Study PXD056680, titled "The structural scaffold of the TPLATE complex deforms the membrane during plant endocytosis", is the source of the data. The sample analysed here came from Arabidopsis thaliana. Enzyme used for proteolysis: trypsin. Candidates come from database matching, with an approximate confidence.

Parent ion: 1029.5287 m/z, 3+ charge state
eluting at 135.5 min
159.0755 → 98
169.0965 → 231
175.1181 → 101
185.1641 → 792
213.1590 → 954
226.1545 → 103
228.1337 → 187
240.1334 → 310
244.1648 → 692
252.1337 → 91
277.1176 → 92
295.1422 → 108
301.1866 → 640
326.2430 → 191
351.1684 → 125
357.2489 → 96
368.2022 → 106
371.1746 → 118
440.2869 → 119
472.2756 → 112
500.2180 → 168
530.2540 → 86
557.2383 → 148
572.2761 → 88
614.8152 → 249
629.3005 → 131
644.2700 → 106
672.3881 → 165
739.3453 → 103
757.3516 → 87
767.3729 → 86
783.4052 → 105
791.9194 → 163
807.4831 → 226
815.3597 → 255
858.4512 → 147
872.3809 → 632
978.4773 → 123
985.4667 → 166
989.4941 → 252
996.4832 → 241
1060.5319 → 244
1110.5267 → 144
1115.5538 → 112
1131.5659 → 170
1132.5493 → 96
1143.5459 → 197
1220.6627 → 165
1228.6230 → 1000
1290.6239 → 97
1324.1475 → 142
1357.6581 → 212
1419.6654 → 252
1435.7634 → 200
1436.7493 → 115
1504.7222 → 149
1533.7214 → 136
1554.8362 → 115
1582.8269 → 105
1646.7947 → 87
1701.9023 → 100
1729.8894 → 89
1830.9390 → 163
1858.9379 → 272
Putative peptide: VIINPNRPSTQTNFFEPAAME[+57.0215]SIDIPK, 90%
PTMs: carbamidomethylation on E21
Chemical formula: C137H216N36O43S
Mass error: +3.2 ppm
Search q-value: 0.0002
Residues whose order the peaks leave open: V1-I2, P5-R7, P8-Q11, T12-N13, S22-I23, P26-K27
Fragment annotation:
internal-PA 169.0965
a2 185.1641
b2 213.1590
y2-H2O 226.1545
internal-IN 228.1337
internal-PAA 240.1334
y2 244.1648
internal-FE 277.1176
internal-FF 295.1422
b3 326.2430
y3 357.2489
internal-PNR 368.2022
internal-PAAM 371.1746
b4 440.2869
y4 472.2756
internal-PAAME[+57.0215] 557.2383
y11^2 614.8152
internal-PAAME[+57.0215]S 644.2700
y6 672.3881
b14-NH3^2 783.4052
b14^2 791.9194
b7 807.4831
y7 858.4512
y8 989.4941
y9 1060.5319
y10 1131.5659
b11 1220.6627
y11 1228.6230
y23^2 1324.1475
y12 1357.6581
b13 1435.7634
y13 1504.7222
a14 1554.8362
b14 1582.8269
a15 1701.9023
b15 1729.8894
a16 1830.9390
b16 1858.9379